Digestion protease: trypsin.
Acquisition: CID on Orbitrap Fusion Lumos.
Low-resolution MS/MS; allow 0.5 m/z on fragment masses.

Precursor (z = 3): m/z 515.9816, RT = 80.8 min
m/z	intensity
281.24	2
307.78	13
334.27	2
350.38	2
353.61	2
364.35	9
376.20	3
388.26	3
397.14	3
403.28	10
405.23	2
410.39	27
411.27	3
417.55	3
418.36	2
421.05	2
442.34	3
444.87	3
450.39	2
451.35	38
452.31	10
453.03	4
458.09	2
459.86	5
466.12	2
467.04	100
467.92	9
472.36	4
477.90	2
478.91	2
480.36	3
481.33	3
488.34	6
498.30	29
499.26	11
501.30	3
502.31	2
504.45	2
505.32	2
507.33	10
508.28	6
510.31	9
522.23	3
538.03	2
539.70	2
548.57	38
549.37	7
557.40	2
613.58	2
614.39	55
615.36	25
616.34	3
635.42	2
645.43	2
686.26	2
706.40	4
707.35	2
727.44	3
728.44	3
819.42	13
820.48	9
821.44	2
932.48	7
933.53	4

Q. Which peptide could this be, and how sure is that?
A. [TMTpro]-WTNLLYK[TMTpro]
Confidence: 0.95

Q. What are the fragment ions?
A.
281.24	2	?
307.78	13	y2^2+
334.27	2	?
350.38	2	?
353.61	2	?
364.35	9	y3^2+
376.20	3	?
388.26	3	?
397.14	3	?
403.28	10	?
405.23	2	?
410.39	27	b4^2+
411.27	3	?
417.55	3	?
418.36	2	?
421.05	2	?
442.34	3	?
444.87	3	?
450.39	2	?
451.35	38	y1
452.31	10	y1 isotope
453.03	4	?
458.09	2	?
459.86	5	?
466.12	2	?
467.04	100	b5^2+
467.92	9	?
472.36	4	?
477.90	2	?
478.91	2	?
480.36	3	?
481.33	3	?
488.34	6	?
498.30	29	?
499.26	11	?
501.30	3	?
502.31	2	?
504.45	2	?
505.32	2	?
507.33	10	?
508.28	6	?
510.31	9	p-H2O^3+
522.23	3	?
538.03	2	?
539.70	2	?
548.57	38	b6^2+
549.37	7	?
557.40	2	?
613.58	2	?
614.39	55	y2
615.36	25	y2 isotope
616.34	3	?
635.42	2	?
645.43	2	?
686.26	2	?
706.40	4	b3
707.35	2	b3 isotope
727.44	3	y3
728.44	3	?
819.42	13	b4
820.48	9	?
821.44	2	?
932.48	7	b5
933.53	4	b5 isotope

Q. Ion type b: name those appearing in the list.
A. b3, b4, b5 and b6.

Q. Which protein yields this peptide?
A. Surfeit locus protein 6 (SURF6, O75683), residues 270 to 276.

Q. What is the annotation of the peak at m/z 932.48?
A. That's b5 at m/z 932.48, in other words the first 5 residues (WTNLL), charge 1+.